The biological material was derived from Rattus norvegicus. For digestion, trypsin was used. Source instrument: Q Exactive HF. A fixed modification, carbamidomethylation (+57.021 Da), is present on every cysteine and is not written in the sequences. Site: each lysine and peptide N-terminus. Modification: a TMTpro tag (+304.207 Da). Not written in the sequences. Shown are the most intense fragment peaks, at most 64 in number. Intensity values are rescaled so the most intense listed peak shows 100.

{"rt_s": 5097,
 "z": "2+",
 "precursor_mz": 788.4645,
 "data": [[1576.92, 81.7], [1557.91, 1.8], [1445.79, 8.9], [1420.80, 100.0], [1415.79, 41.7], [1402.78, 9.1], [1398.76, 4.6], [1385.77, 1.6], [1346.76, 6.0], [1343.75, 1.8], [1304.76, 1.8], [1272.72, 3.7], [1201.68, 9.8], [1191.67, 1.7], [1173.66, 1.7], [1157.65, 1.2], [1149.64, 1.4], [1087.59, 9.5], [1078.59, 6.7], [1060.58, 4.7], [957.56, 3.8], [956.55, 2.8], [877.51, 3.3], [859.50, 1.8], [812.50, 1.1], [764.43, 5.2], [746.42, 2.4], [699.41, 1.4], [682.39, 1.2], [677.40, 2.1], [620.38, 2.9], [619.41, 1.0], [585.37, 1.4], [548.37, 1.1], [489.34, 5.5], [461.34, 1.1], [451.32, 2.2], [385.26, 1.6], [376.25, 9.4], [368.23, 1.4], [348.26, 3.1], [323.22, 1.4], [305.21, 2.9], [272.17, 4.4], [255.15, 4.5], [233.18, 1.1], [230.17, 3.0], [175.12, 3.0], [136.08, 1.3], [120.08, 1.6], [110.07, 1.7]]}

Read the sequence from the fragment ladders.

For precursor m/z 788.4645 and charge 2+: neutral mass 1574.914 Da.

We read the y series from the C-terminus, starting from water plus a proton (19.018):
y1 175.12: +156.10 = R
y2 272.17: +97.05 = P
y3 385.26: +113.09 = L/I
y5 585.37: +200.11 = a gap that could be L/I + S, or T + V
y6 699.41: +114.04 = N
y7 812.50: +113.09 = L/I
y9 956.55: +144.05 = a gap that could be G + S
y10 1087.59: +131.04 = M
Step from the last y ion to MH+: 488.33 = a gap that could be A + L/I, after taking off the terminal +304.21

b series read N-terminus first; origin at a proton (1.007):
b1 376.25: +375.24 = A with the terminal +304.21
b2 489.34: +113.09 = L/I
b3 620.38: +131.04 = M
b4 677.40: +57.02 = G
b5 764.43: +87.03 = S
b6 877.51: +113.08 = L/I
b8 1078.59: +201.08 = a gap that could be N + S
b9 1191.67: +113.08 = L/I
b10 1304.76: +113.09 = L/I
Subtract the last b ion from the whole peptide (MH+, less water): 253.15 = a gap that could be P + R

Across the two ladders, b 1078.59 to the complement of y 585.37: 87.03 = S

The match is AIMGSINSILPR (calculated mass 1574.914 Da). The steps do not tell L from I, so the letters chosen there are not shown by the ladders.

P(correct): 99%
Peak labels:
175.12 → y1 +R
272.17 → y2 +P
385.26 → y3 +L
585.37 → y5 +SI
699.41 → y6 +N
812.50 → y7 +I
956.55 → y9 +GS
1087.59 → y10 +M
376.25 → b1 +A
489.34 → b2 +I
620.38 → b3 +M
677.40 → b4 +G
764.43 → b5 +S
877.51 → b6 +I
1078.59 → b8 +NS
1191.67 → b9 +I
1304.76 → b10 +L
255.15 → y2-NH3
368.23 → y3-NH3
682.39 → y6-NH3
746.42 → b5-H2O
859.50 → b6-H2O
1060.58 → b8-H2O
1173.66 → b9-H2O
348.26 → a1
461.34 → a2
305.21 → intact tag